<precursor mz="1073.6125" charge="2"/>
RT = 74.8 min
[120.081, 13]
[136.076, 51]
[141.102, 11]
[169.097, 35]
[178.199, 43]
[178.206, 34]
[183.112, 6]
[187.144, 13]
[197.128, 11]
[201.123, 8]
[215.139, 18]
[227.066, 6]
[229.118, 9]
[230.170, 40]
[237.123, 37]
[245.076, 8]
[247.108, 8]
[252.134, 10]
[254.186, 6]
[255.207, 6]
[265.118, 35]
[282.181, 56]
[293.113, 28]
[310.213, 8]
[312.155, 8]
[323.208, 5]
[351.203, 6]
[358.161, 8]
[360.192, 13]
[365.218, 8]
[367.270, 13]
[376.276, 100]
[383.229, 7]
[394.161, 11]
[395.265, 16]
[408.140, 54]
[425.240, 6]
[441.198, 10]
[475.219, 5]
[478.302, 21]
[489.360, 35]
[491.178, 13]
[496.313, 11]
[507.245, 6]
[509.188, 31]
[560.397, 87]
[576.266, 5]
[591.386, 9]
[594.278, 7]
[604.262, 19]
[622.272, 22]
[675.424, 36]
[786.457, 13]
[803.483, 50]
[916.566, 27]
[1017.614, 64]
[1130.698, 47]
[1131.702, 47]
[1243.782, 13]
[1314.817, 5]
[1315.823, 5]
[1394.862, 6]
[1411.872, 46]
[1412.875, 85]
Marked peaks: y1 376.276, y2 489.360, y3 560.397, y4 675.424, y5 803.483, y6 916.566, y7 1017.614, y8 1130.698, y9 1243.782, y10 1314.817, y11 1411.872, b2 215.139, b4 507.245, b5 622.272, y5-NH3 786.457, b2-H2O 197.128, b3-H2O 360.192, b5-H2O 604.262, a2 187.144, a5 594.278, PA-CO internal 141.102, PA internal 169.097, DL-CO internal 201.123, ED-H2O internal 227.066, DL internal 229.118, TY-CO internal 237.123, ED internal 245.076, TY-H2O internal 247.108, TY internal 265.118, LPA internal 282.181, YE internal 293.113, EDL internal 358.161, TYE internal 394.161, LPAI internal 395.265, YED internal 408.140, PAIIT internal 496.313, TYED internal 509.188, immonium Y 136.076, intact tag 230.170, y8 isotope 1131.702, y10 isotope 1315.823
Top hit: ITYEDLPAIITIQDAIK(tmt) 99%
Mods: a TMT 6/10/11-plex tag on K17 | Mass error: -1.5 ppm | Intensity explained: 77% | Bond coverage: 14 of 16 | From protein: Xanthine dehydrogenase/oxidase (Xdh, Q00519) | Protein's organism: Mus musculus | Observed mass: 2145.210 Da

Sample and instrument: Source species: Mus musculus. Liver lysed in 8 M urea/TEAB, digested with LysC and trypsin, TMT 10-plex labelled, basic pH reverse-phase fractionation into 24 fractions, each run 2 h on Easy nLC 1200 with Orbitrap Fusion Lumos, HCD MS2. Recorded for this sample: run type: fraction series; material: liver; genotype: Hlcs floxed; time: 24 h fasted; tmt mix: eGFP-injected control and iCre-injected Hlcs liver knockout; fraction: 4. Enzymatic digestion was performed using trypsin. Instrument = Orbitrap Fusion Lumos; fragmentation = HCD.